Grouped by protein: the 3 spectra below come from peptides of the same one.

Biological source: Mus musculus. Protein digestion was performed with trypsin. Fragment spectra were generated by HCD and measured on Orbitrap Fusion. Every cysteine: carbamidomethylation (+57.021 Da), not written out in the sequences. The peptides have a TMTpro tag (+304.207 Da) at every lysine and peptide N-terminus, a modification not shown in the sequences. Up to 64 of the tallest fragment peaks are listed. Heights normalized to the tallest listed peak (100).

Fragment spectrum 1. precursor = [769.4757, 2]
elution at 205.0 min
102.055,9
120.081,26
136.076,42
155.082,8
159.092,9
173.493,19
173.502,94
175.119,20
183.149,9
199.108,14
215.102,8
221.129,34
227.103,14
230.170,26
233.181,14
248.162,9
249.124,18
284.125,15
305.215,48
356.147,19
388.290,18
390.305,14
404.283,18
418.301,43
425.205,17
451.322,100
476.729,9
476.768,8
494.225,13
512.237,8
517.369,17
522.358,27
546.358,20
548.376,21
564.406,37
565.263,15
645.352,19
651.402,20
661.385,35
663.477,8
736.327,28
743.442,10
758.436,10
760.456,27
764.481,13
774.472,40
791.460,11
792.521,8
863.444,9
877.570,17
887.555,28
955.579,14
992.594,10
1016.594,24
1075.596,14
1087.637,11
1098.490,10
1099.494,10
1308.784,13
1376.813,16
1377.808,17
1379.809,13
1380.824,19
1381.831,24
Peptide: LQDLLEAK [99%]
Interpreted peaks:
102.055,9 <immonium E>
120.081,26 <?>
136.076,42 <?>
155.082,8 <?>
159.092,9 <?>
173.493,19 <?>
173.502,94 <?>
175.119,20 <?>
183.149,9 <?>
199.108,14 <?>
215.102,8 <?>
221.129,34 <?>
227.103,14 <?>
230.170,26 <?>
233.181,14 <?>
248.162,9 <?>
249.124,18 <?>
284.125,15 <?>
305.215,48 <tag ion>
356.147,19 <?>
388.290,18 <?>
390.305,14 <a1>
404.283,18 <?>
418.301,43 <b1>
425.205,17 <?>
451.322,100 <y1>
476.729,9 <?>
476.768,8 <?>
494.225,13 <?>
512.237,8 <?>
517.369,17 <?>
522.358,27 <y2>
546.358,20 <b2>
548.376,21 <?>
564.406,37 <?>
565.263,15 <?>
645.352,19 <?>
651.402,20 <y3>
661.385,35 <b3>
663.477,8 <?>
736.327,28 <?>
743.442,10 <?>
758.436,10 <?>
760.456,27 <?>
764.481,13 <y4>
774.472,40 <b4>
791.460,11 <?>
792.521,8 <?>
863.444,9 <?>
877.570,17 <y5>
887.555,28 <b5>
955.579,14 <?>
992.594,10 <y6>
1016.594,24 <b6>
1075.596,14 <?>
1087.637,11 <b7>
1098.490,10 <?>
1099.494,10 <?>
1308.784,13 <?>
1376.813,16 <?>
1377.808,17 <?>
1379.809,13 <?>
1380.824,19 <?>
1381.831,24 <?>

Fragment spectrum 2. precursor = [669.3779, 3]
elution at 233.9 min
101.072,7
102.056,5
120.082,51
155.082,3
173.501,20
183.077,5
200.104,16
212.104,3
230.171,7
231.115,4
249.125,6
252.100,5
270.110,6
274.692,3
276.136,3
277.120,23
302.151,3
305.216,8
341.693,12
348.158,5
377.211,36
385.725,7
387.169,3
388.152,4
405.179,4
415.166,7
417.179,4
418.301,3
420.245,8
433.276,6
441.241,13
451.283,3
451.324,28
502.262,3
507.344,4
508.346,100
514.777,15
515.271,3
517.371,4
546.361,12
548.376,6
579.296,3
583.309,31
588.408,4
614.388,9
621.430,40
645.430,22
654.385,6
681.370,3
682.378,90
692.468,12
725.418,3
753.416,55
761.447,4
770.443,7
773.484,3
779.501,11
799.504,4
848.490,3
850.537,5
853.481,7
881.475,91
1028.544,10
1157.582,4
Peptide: QLVPGMEVSFYK [99%]
Interpreted peaks:
101.072,7 <immonium Q>
102.056,5 <immonium E>
120.082,51 <immonium F>
155.082,3 <?>
173.501,20 <?>
183.077,5 <?>
200.104,16 <?>
212.104,3 <?>
230.171,7 <?>
231.115,4 <?>
249.125,6 <?>
252.100,5 <?>
270.110,6 <?>
274.692,3 <?>
276.136,3 <?>
277.120,23 <?>
302.151,3 <?>
305.216,8 <tag ion>
341.693,12 <?>
348.158,5 <?>
377.211,36 <?>
385.725,7 <?>
387.169,3 <?>
388.152,4 <?>
405.179,4 <?>
415.166,7 <?>
417.179,4 <?>
418.301,3 <?>
420.245,8 <?>
433.276,6 <b1>
441.241,13 <?>
451.283,3 <?>
451.324,28 <y1>
502.262,3 <?>
507.344,4 <?>
508.346,100 <?>
514.777,15 <?>
515.271,3 <?>
517.371,4 <?>
546.361,12 <b2>
548.376,6 <?>
579.296,3 <?>
583.309,31 <?>
588.408,4 <?>
614.388,9 <y2>
621.430,40 <?>
645.430,22 <b3>
654.385,6 <?>
681.370,3 <y9 2+>
682.378,90 <?>
692.468,12 <?>
725.418,3 <?>
753.416,55 <?>
761.447,4 <?>
770.443,7 <?>
773.484,3 <?>
779.501,11 <?>
799.504,4 <b5>
848.490,3 <y4>
850.537,5 <?>
853.481,7 <?>
881.475,91 <?>
1028.544,10 <?>
1157.582,4 <?>
Likely co-fragmented peptide: DYVAQFEASALGK, 3+, precursor 669.70. Ions: y2 508.346, b2 583.309, y3 621.430, b3 682.378, y4 692.468, b4 753.416, y5 779.501, y6 850.537, b5 881.475, b6 1028.544, b7 1157.582

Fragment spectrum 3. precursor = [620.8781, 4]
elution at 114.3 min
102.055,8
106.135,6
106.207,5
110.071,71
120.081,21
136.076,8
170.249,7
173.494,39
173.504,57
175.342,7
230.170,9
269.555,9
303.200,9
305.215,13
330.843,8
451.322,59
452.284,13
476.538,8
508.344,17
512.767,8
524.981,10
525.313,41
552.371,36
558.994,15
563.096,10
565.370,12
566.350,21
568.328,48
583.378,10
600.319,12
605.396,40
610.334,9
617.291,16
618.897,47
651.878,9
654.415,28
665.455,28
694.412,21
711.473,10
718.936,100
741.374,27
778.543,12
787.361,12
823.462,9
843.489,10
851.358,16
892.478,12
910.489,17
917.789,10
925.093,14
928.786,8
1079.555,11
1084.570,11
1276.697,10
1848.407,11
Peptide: KLESVAAEHEILTK [99%]
Interpreted peaks:
102.055,8 <immonium E>
106.135,6 <?>
106.207,5 <?>
110.071,71 <immonium H>
120.081,21 <?>
136.076,8 <?>
170.249,7 <?>
173.494,39 <?>
173.504,57 <?>
175.342,7 <?>
230.170,9 <?>
269.555,9 <?>
303.200,9 <?>
305.215,13 <tag ion>
330.843,8 <?>
451.322,59 <y1>
452.284,13 <?>
476.538,8 <?>
508.344,17 <?>
512.767,8 <?>
524.981,10 <?>
525.313,41 <b9 3+>
552.371,36 <y2>
558.994,15 <?>
563.096,10 <?>
565.370,12 <?>
566.350,21 <?>
568.328,48 <b10 3+>
583.378,10 <b5 2+>
600.319,12 <?>
605.396,40 <?>
610.334,9 <?>
617.291,16 <?>
618.897,47 <b6 2+>
651.878,9 <?>
654.415,28 <b7 2+>
665.455,28 <y3>
694.412,21 <?>
711.473,10 <?>
718.936,100 <b8 2+>
741.374,27 <?>
778.543,12 <y4>
787.361,12 <?>
823.462,9 <?>
843.489,10 <?>
851.358,16 <?>
892.478,12 <?>
910.489,17 <?>
917.789,10 <?>
925.093,14 <?>
928.786,8 <?>
1079.555,11 <?>
1084.570,11 <?>
1276.697,10 <?>
1848.407,11 <?>
Likely co-fragmented peptide: FLEESVSM[+15.9949]SPEER, 3+, precursor 620.64. Ions: b2 565.370, y5 617.291, b3 694.412, y7 851.358, b5 910.489

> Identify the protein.
Protein CIP2A (Cip2a, Q8BWY9).

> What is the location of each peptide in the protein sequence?
QLVPGMEVSFYK (492-503), LQDLLEAK (642-649), KLESVAAEHEILTK (718-731).

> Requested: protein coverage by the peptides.
34 out of 907 residues (4%).